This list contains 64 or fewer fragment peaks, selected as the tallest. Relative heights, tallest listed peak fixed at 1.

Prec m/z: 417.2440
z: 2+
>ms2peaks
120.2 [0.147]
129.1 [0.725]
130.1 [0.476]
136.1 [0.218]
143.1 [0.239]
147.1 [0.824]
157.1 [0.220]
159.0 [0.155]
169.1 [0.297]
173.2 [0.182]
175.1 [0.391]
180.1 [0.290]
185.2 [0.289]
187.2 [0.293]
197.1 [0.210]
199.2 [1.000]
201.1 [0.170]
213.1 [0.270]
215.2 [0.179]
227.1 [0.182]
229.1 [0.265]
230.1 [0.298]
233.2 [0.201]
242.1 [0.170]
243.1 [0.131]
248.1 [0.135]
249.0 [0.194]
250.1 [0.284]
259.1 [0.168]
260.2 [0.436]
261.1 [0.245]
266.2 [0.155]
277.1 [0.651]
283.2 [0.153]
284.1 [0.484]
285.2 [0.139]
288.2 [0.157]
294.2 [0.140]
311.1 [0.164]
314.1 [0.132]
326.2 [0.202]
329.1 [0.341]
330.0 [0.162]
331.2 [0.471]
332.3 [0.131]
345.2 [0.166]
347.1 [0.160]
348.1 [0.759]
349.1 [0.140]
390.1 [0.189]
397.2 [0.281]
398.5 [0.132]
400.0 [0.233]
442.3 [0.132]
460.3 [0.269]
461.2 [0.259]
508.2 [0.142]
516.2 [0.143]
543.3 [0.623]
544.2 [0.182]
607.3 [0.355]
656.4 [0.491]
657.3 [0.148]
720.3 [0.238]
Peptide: LLM[Oxidation]EALK
Match confidence: 0.75
Close rivals: LLM[Oxidation]EAIK, 0.20
I/L variants: identical fragment masses.
Observed mass: 832.473 Da
Assignments (top candidate): 199.2 is a2, 147.1 is y1, 129.1 is y1-H2O, 331.2 is y3, 260.2 is y2, 607.3 is y5, 460.3 is y4, 720.3 is y6, 227.1 is b2, 242.1 is y2-H2O, 442.3 is y4-H2O

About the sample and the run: Derived from Mus musculus. Data acquired on Orbitrap Fusion Lumos. MS2 resolution: low (0.5 m/z tolerance).